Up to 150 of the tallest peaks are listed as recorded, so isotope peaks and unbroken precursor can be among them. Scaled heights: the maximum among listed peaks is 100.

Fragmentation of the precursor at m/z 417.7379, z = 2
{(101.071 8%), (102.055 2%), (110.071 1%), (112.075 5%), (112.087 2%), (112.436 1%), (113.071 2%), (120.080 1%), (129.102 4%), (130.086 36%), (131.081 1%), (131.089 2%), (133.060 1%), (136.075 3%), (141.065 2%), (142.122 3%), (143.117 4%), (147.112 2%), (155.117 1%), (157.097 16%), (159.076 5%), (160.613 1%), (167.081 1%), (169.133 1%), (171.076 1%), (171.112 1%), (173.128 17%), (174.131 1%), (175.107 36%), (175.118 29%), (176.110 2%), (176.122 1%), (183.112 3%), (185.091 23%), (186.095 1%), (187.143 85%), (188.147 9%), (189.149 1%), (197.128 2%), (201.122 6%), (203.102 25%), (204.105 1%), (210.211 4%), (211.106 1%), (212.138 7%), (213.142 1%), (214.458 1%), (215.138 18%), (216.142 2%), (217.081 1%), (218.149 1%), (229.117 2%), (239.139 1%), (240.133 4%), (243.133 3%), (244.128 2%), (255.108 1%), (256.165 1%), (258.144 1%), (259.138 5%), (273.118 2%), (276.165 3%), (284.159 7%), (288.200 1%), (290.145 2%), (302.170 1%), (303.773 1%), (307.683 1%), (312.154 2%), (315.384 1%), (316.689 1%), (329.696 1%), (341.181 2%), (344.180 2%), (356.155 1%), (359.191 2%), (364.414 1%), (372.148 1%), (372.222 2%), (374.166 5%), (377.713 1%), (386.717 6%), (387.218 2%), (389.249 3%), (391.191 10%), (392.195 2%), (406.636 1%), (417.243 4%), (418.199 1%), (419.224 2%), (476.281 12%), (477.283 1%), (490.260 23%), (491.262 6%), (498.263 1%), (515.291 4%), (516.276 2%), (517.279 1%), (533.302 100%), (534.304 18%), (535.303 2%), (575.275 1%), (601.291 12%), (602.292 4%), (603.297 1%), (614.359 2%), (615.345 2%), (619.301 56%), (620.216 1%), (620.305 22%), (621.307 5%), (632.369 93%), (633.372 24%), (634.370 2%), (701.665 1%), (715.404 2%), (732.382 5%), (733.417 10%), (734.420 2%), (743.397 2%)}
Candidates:
  TTVGSLTR - high
Modifications: none | Error: +0.7 ppm | Precursor neutral mass: 833.461 Da | Stretches of unproven order: none
Peak labels: 112.087 [R-NH3 immonium], 129.102 [int VG-CO], 157.097 [int VG], 173.128 [int TV-CO], 174.131 [int TV-CO M+1], 175.107 [a2], 175.118 [y1], 176.110 [a2 M+1], 176.122 [y1 M+1], 183.112 [int TV-H2O], 185.091 [b2-H2O], 186.095 [b2-H2O M+1], 187.143 [int LT-CO], 188.147 [int LT-CO M+1], 189.149 [int LT-CO M+2], 197.128 [int LT-H2O], 201.122 [int TV], 203.102 [b2], 204.105 [b2 M+1], 215.138 [int LT], 216.142 [int LT M+1], 240.133 [int TVG-H2O], 244.128 [int VGS], 258.144 [int TVG], 259.138 [y2-NH3], 276.165 [y2], 284.159 [b3-H2O], 302.170 [b3], 307.683 [y6-H2O^2], 316.689 [y6^2], 341.181 [b4-H2O], 359.191 [b4], 372.222 [y3-NH3], 389.249 [y3], 476.281 [y4], 477.283 [y4 M+1], 515.291 [y5-H2O], 516.276 [y5-NH3], 517.279 [y5-NH3 M+1], 533.302 [y5], 534.304 [y5 M+1], 535.303 [y5 M+2], 614.359 [y6-H2O], 615.345 [y6-NH3], 632.369 [y6], 633.372 [y6 M+1], 634.370 [y6 M+2], 715.404 [y7-H2O], 733.417 [y7], 734.420 [y7 M+1]

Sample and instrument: Taxonomy: Actinia fragacea. Sample details: extract: SDT buffer protein extract, trypsin digest. Digestion enzyme: trypsin. Tandem mass spectra were obtained on Q Exactive HF.